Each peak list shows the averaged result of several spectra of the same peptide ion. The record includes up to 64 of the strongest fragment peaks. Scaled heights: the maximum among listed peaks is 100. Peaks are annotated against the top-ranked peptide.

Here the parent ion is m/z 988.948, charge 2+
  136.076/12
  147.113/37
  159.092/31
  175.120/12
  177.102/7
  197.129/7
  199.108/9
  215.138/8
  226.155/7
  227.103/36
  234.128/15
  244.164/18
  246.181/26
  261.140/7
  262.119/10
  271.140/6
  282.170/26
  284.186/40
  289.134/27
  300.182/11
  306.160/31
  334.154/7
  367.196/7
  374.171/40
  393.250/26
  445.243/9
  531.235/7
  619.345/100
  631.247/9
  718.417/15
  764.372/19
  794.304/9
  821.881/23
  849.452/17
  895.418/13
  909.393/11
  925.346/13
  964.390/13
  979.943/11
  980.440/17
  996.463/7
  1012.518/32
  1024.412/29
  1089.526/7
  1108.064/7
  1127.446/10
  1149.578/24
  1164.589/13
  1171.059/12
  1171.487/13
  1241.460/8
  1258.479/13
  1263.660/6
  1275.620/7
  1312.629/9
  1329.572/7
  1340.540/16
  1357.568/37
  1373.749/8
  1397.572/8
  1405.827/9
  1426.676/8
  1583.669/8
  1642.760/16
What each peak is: 147.113 is y1 | 246.181 is y2 | 393.250 is y3 | 619.345 is y5 | 718.417 is y6 | 849.452 is y7 | 1012.518 is y8 | 1149.578 is y9 | 1312.629 is y10 | 334.154 is b2 | 1340.540 is b10-18 | 306.160 is a2 | 979.943 is parent-18^2 | 980.440 is parent-17^2 | 374.171 is PEF internal | 531.235 is HYMV internal | 136.076 is imm Y | 159.092 is imm W
Top candidate: WFN[Deamidated]TN[Deamidated]YHYMVPEFVK
Confidence: 0.99
Competing matches: none in contention
Modifications: deamidation on N3 and deamidation on N5 | Calculated mass: 1975.8815 Da | Backbone bonds with an ion: 10 of 14 | Protein: 5-methyltetrahydropteroyltriglutamate--homocysteine methyltransferase (metE, P25665) | Species: Escherichia coli | Order not shown by the fragments: W1-F2, N3-N5, P11-E12

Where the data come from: Taxonomy: Escherichia coli. MS2 fragmentation method: HCD.